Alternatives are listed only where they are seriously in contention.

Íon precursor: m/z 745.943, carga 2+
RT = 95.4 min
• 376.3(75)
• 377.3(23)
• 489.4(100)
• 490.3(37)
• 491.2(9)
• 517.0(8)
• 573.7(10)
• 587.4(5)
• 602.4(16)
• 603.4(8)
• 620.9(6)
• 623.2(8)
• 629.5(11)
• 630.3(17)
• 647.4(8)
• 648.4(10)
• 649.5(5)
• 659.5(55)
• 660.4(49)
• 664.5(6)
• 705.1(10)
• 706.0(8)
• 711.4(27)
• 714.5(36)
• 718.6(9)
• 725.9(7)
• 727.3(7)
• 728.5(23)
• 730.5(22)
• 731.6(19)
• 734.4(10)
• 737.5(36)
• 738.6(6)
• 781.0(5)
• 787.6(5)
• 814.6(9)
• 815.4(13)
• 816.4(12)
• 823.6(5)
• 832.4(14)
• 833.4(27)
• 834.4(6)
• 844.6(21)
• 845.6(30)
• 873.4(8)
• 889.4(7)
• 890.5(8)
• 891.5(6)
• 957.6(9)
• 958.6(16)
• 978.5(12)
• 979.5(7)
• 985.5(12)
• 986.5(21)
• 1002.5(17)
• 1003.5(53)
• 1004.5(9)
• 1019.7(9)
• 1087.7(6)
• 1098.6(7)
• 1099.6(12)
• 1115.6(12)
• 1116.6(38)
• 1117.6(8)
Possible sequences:
- VFASELNAGIIK[+229.1629] | 99%
Modifications: a TMT 6/10/11-plex tag on K12
Molecular formula: C66[13C]4H116N15[15N]O19
Intensity explained: 42%
Backbone bonds with an ion: 8 of 11
Observed mass: 1489.871 Da
Order taken from the database: V1-A3, S4-E5
Identified fragments: y1 = 376.3, y1 M+1 = 377.3, y2 = 489.4, y2 M+1 = 490.3, y9++ = 587.4, y3 = 602.4, y3 M+1 = 603.4, b6 = 647.4, y4 = 659.5, y5 = 730.5, b8-NH3 = 815.4, b8 = 832.4, y6 = 844.6, b9 = 889.4, y7 = 957.6, b10-NH3 = 985.5, b10 = 1002.5, a11 = 1087.7, b11-NH3 = 1098.6, b11 = 1115.6

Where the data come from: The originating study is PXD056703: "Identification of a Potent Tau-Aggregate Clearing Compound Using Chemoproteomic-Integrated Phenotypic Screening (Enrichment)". The sample under study is from Homo sapiens. Protein digestion was performed with trypsin. MS2 spectra: CID, acquired on Orbitrap Fusion Lumos. Fragments were measured at unit resolution, so match them within 0.5 m/z.